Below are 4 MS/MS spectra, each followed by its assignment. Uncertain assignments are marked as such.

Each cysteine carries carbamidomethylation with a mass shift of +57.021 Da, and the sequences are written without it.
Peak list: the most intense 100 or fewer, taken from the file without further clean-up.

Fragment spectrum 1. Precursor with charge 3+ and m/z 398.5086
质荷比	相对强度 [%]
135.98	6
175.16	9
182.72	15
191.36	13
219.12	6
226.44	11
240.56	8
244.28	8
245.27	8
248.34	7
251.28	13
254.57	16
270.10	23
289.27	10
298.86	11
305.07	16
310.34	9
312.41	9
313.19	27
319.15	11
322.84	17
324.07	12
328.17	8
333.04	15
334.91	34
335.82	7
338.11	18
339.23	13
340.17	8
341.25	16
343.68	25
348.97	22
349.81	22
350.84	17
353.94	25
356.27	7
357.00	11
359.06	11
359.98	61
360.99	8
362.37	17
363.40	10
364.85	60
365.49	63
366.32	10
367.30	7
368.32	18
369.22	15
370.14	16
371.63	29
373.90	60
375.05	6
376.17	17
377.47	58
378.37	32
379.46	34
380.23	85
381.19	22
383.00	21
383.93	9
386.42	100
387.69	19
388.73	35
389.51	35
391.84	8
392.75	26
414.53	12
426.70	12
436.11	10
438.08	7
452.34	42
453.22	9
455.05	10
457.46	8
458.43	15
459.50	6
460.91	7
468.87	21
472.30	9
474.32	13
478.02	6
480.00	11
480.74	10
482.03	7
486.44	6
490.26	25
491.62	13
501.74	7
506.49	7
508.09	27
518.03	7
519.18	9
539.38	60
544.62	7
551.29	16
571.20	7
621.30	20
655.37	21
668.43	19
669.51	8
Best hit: RS(ph)PSFSYNR
How sure: strong, 85%
Alternatives: RSPS(ph)FSYNR (very weak, 15%)
Positional isomers that this scan does not fully resolve.
Fragment ions, taking the likeliest candidate: y1 at 175.16 | y2 at 289.27 | b5++ at 328.17 | y3 at 452.34 | y4 at 539.38 | b5 at 655.37

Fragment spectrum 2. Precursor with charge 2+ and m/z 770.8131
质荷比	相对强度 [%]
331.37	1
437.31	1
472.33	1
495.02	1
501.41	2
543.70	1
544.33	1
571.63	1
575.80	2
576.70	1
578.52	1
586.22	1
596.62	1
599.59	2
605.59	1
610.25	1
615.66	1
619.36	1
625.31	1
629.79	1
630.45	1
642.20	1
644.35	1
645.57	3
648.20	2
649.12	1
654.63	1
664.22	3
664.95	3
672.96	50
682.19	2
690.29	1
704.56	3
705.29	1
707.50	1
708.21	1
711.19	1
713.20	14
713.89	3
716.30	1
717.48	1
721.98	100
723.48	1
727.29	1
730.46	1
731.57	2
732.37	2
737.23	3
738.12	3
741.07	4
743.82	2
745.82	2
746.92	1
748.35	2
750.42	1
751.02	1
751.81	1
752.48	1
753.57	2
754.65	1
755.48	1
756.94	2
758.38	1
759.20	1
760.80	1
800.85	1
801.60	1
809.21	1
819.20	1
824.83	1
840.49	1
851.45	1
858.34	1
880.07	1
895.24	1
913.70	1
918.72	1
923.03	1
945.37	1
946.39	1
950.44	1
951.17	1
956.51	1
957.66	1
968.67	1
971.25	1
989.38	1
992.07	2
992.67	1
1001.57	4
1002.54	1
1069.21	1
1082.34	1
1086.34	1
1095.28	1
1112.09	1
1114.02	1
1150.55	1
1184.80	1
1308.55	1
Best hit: NIEDIFS(ph)SGS(ph)RR
How sure: very weak, 35%
Alternatives: NIEDIFS(ph)S(ph)GSRR (very weak, 30%); NIEDIFSS(ph)GS(ph)RR (very weak, 20%)
Positional isomers that this scan does not fully resolve.
Fragment ions, taking the likeliest candidate: y11-H3PO4++ at 664.95 | y11++ at 713.89 | parent-H3PO4++ at 721.98

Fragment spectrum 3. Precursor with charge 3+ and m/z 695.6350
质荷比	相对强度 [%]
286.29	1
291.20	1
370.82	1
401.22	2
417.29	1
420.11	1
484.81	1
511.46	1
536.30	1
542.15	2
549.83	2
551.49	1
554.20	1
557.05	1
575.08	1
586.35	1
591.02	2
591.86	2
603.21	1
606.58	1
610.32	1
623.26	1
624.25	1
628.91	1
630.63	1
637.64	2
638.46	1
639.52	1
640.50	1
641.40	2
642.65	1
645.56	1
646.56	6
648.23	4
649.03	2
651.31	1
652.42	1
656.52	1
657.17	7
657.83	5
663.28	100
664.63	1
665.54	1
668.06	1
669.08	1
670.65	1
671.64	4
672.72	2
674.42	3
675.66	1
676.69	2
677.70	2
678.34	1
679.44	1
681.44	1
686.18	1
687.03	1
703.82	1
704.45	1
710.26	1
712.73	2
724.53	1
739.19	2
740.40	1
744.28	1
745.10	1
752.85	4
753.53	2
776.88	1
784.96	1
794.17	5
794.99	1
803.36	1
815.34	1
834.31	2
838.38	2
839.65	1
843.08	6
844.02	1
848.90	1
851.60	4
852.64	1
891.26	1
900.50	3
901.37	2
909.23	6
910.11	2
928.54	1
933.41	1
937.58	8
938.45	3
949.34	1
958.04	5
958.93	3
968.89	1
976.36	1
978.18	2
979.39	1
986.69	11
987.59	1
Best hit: IGDDYQNVNEVVSHGSGS(ph)K
How sure: very weak, 35%
Alternatives: IGDDYQNVNEVVSHGS(ph)GSK (very weak, 35%); IGDDYQNVNEVVS(ph)HGSGSK (very weak, 25%)
Positional isomers that this scan does not fully resolve.
Fragment ions, taking the likeliest candidate: y13-H3PO4++ at 648.23 | parent-H3PO4+++ at 663.28 | y15-H3PO4++ at 794.17 | y8 at 838.38 | y15++ at 843.08 | y16-H3PO4++ at 851.60 | y16++ at 900.50 | y17-H3PO4++ at 909.23 | y17++ at 958.04 | y18++ at 986.69

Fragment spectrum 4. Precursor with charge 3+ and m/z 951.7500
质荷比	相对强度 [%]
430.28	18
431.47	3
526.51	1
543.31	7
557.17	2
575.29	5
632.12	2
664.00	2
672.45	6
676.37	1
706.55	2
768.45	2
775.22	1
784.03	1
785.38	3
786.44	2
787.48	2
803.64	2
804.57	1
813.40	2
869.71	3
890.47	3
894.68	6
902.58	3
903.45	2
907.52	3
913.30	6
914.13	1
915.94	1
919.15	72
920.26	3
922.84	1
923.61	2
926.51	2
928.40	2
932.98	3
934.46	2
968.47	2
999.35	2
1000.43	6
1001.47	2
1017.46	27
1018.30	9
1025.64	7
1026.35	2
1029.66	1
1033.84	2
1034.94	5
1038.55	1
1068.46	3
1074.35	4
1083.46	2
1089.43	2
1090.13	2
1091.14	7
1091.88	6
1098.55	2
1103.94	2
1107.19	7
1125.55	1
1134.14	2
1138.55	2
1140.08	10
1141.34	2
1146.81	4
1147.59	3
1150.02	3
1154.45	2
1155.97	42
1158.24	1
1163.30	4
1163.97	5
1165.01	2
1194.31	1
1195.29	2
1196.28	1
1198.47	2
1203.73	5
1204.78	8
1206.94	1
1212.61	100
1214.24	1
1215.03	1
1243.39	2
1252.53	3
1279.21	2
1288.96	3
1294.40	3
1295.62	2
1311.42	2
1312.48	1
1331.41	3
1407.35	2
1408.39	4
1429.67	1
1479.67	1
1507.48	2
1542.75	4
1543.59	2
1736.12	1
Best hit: SGGMLETQNVGPEEIS(ph)DDEIELPEGK
How sure: very strong, 99%
Fragment ions: y4 at 430.28 | y4 13C at 431.47 | y5 at 543.31 | b6 at 575.29 | y12-H3PO4++ at 664.00 | y6 at 672.45 | y7 at 785.38 | y7 13C at 786.44 | y17++ at 968.47 | b10-NH3 at 1000.43 | b10-NH3 13C at 1001.47 | b10 at 1017.46 | b10 13C at 1018.30 | y18++ at 1025.64 | b19++ at 1034.94 | y19++ at 1089.43 | y20-H3PO4++ at 1091.14 | b21-H3PO4++ at 1107.19 | y20++ at 1140.08 | b12-NH3 at 1154.45 | b21++ at 1155.97 | b22-H2O++ at 1203.73 | y21++ at 1204.78 | b22++ at 1212.61 | b14 at 1429.67 | b15 at 1542.75 | b15 13C at 1543.59

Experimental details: organism=Arabidopsis thaliana. Cleaved with trypsin. Instrument = LTQ Orbitrap. Fragments were measured at unit resolution, so match them within 0.5 m/z.